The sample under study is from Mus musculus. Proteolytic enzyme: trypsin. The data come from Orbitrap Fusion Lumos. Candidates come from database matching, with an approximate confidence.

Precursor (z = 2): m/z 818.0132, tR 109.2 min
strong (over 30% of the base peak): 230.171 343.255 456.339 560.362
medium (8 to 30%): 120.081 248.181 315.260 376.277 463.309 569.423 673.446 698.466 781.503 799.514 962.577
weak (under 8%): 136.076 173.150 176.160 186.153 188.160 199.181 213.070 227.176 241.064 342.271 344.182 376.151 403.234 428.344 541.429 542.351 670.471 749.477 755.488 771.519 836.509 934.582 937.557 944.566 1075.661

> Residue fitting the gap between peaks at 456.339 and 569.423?
Difference 113.084, in line with leucine or isoleucine (L/I) (residue mass 113.084).

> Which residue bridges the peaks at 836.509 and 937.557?
The gap equals 101.048 and corresponds to threonine (T), which has a residue mass of 101.048.

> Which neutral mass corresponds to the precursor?
Neutral mass = 2 × (m/z − 1.00728) = 1634.012 Da.

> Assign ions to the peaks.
[(136.076, "immonium Y"), (199.181, "internal LL-CO"), (227.176, "internal LL"), (230.171, "cleaved tag"), (315.260, "a1"), (343.255, "b1"), (344.182, "internal LET"), (376.277, "y1"), (428.344, "a2"), (456.339, "b2"), (463.309, "y2"), (541.429, "a3"), (542.351, "y3-H2O"), (560.362, "y3"), (569.423, "b3"), (670.471, "a4"), (673.446, "y4"), (698.466, "b4"), (771.519, "a5"), (781.503, "b5-H2O"), (799.514, "b5"), (836.509, "y5"), (934.582, "a6"), (937.557, "y6"), (944.566, "b6-H2O"), (962.577, "b6"), (1075.661, "b7")]

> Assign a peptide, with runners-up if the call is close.
[TMT6plex]-LLLETYLPSK[TMT6plex], very high